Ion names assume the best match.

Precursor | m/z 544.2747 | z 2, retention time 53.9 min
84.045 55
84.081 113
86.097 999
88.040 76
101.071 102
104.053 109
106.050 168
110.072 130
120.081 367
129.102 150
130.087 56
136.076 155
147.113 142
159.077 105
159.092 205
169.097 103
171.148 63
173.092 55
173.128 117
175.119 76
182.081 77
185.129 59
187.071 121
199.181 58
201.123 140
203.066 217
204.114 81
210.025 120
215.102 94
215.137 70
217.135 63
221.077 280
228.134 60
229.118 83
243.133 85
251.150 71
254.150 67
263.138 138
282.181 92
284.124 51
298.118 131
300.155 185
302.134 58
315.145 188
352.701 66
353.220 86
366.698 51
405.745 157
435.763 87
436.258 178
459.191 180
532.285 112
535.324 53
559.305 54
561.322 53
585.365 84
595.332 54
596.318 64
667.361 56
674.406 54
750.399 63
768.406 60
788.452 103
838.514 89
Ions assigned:
* 106.050 = y1 +S
* 221.077 = y2 +D
* 315.145 = b2 +WQ
* 596.318 = b5 +PAI
* 667.361 = b6 +A
* 768.406 = b7 +T
* 88.040 = y1-H2O
* 203.066 = y2-H2O
* 302.134 = y3-H2O
* 298.118 = b2-NH3
* 750.399 = b7-H2O
* 282.181 = int PAI
* 353.220 = int PAIA
* 84.045 = imm Q-NH3
* 86.097 = imm L/I
* 101.071 = imm Q
* 159.092 = imm W
Top hit: WQPAIATVDS (almost certain)
Mods: none | Calculated mass: 1086.5346 Da | Backbone bonds with an ion: 6 of 9 | Source protein: Tenascin (TNC, P24821) | Residues: 1819-1828 | Organism: Homo sapiens | Cleavage: one end was not made by the enzyme | Residues whose order the peaks leave open: W1-Q2, P3-I5

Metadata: Origin (species): Homo sapiens. Protease: trypsin. Spectra were recorded on Q Exactive HF using HCD fragmentation.